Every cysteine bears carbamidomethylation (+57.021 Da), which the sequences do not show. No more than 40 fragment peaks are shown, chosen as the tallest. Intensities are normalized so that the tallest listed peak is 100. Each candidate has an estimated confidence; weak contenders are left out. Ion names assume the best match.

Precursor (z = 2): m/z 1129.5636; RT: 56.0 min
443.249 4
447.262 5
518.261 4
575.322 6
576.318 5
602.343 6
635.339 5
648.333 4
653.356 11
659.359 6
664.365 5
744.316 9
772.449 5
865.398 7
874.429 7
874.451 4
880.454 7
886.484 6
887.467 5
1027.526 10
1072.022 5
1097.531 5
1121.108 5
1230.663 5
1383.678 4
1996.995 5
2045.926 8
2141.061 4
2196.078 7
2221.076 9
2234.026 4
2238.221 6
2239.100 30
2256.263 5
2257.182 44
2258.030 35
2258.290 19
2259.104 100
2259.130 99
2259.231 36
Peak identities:
602.343: y4
659.359: y5
772.449: y6
887.467: y7
1230.663: y10
2045.926: y17
447.262: b4
635.339: b6
865.398: b8
2141.061: y18-H2O
Top hit: VIYASTDDYTLEDLGWLQR
Reliability: good
Modifications: none
Formula: C102H152N24O34
Calculated mass: 2257.0903 Da
Explained intensity: 10%
Backbone bonds with an ion: 9 of 18
Stretches of unproven order: V1-I2, Y3-A4, S5-T6, T10-E12, W16-R19
Probable co-eluting peptide: FLAADENIQDIFNTQIYNK, 2+, precursor 1129.06. Ions: b5 518.261, b8 874.429, y7 880.454, y8 1027.526

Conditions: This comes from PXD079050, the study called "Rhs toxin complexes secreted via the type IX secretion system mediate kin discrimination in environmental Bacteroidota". This sample is of Chryseobacterium nematophagum origin. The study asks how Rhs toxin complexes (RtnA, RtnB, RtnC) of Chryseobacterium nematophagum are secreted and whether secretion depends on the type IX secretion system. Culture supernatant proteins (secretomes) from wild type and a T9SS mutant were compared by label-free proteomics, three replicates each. Sample conditions: material: culture supernatant (secreted proteins); time: overnight culture; extract: TCA precipitation. Proteolysis was carried out with trypsin. The peptides were measured on timsTOF HT.